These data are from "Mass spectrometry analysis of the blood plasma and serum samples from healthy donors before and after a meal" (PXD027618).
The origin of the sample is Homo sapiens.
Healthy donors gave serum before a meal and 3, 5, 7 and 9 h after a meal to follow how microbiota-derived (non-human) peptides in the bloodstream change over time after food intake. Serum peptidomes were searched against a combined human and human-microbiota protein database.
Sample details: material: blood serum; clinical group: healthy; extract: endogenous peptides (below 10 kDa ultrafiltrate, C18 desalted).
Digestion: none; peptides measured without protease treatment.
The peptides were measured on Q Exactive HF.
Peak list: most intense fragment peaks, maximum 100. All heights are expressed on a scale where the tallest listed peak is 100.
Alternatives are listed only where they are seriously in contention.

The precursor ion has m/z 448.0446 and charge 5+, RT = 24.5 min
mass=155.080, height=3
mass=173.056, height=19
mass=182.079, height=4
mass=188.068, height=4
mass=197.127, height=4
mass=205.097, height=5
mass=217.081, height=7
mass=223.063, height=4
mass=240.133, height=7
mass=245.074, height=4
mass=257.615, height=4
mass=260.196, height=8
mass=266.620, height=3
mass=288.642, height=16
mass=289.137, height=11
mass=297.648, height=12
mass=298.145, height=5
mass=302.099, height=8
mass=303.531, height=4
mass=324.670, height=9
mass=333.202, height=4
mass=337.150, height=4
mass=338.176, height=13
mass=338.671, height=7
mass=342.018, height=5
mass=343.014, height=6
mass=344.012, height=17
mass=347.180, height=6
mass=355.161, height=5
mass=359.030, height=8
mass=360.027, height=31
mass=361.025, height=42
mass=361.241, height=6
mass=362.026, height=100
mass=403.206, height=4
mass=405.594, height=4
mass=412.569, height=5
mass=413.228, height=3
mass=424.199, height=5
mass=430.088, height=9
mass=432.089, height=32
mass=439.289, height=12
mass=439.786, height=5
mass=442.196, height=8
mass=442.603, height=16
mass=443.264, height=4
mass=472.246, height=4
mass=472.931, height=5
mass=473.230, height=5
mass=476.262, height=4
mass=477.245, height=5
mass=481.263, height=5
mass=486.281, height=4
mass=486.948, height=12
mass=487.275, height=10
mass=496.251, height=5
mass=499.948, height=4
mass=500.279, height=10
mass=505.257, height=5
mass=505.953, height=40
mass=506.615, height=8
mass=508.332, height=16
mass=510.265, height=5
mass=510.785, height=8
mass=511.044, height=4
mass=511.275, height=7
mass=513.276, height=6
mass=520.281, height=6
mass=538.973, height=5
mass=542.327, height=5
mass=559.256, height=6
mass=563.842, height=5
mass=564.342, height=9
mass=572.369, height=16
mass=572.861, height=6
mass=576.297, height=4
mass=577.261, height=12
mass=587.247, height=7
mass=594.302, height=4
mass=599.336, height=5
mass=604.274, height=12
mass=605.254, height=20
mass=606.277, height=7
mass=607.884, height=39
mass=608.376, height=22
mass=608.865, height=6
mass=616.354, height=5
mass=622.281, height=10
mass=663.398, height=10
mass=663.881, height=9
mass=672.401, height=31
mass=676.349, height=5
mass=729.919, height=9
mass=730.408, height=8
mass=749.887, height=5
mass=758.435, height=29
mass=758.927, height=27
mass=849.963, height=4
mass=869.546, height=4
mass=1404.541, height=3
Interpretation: QKDSYVGDEAQSKRGILTLK
Estimated confidence: 90%
Modified residues: none
Formula: C96H162N28O33
Theoretical neutral mass: 2235.1859 Da
Precursor mass error: +0.3 ppm
Share of listed intensity explained: 30%
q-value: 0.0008
Observed mass: 2235.187 Da
Residues whose order the peaks leave open: Q1-Y5, S12-L17, L19-K20
Peak identities: y14 3+ (505.95) | y11 2+ (607.88) | y12 2+ (672.40) | y14 2+ (758.44) | b5-NH3 (605.25) | y9 2+ (508.33) | y10 2+ (572.37) | y13 3+ (486.95) | b5-H2O (604.27) | y12-H2O 2+ (663.40) | b5 (622.28) | y12-NH3 2+ (663.88) | y13 2+ (729.92) | int(GDE) (302.10) | y2 (260.20) | b4-NH3 (442.20) | b2-NH3 (240.13) | y3 (361.24) | y15 3+ (538.97) | b3-NH3 (355.16) | y10-NH3 2+ (563.84) | y11 3+ (405.59)